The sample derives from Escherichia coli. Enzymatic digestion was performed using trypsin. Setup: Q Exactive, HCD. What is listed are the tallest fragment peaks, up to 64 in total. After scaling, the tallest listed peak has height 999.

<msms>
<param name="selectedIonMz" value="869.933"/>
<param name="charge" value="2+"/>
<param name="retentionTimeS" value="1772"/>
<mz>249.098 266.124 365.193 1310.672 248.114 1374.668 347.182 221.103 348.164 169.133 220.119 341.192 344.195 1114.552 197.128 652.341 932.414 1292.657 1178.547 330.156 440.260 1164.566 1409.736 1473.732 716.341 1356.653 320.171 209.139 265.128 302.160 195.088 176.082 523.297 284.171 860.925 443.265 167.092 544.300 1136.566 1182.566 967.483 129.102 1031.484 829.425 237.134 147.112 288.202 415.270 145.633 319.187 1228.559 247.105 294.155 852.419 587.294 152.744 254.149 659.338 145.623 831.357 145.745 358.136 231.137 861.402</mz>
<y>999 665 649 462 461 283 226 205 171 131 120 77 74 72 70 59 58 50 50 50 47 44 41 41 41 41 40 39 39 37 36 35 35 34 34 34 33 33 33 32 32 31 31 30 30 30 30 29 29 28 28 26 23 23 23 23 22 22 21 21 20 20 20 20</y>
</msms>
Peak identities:
| m/z | ion |
|---|---|
| 147.11 | y1 |
| 284.17 | y2 |
| 341.19 | y3 |
| 440.26 | y4 |
| 587.29 | y5 |
| 716.34 | y6 |
| 831.36 | y7 |
| 932.41 | y8 |
| 1031.48 | y9 |
| 1178.55 | y10 |
| 1374.67 | y12 |
| 1473.73 | y13 |
| 266.12 | b2 |
| 365.19 | b3 |
| 129.10 | y1-18 |
| 523.30 | y5-64 |
| 652.34 | y6-64 |
| 967.48 | y9-64 |
| 1114.55 | y10-64 |
| 1310.67 | y12-64 |
| 1356.65 | y12-18 |
| 1409.74 | y13-64 |
| 248.11 | b2-18 |
| 249.10 | b2-17 |
| 347.18 | b3-18 |
| 348.16 | b3-17 |
| 860.93 | parent-18^2+ |
| 167.09 | int GH-28 |
| 169.13 | int VP-28 |
| 195.09 | int GH |
| 197.13 | int VP |
| 209.14 | int HV-28 |
| 237.13 | int HV |
| 294.16 | int VGH |
| 344.20 | int PVF |
| 443.27 | int VPVF |
| 659.34 | int PVFVTD |
Call: QHVPVFVTDEM[Oxidation]VGHK (secure)
PTMs: oxidation on M11 | Elemental formula: C77H119N21O23S | Theoretical neutral mass: 1737.8508 Da | Explained intensity: 83% | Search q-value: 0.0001 | Protein match: Small ribosomal subunit protein uS19 (rpsS, P0A7U5) | Species: Escherichia coli | Measured neutral mass: 1737.851 Da | Residues the ladder does not order: Q1-H2, P4-V5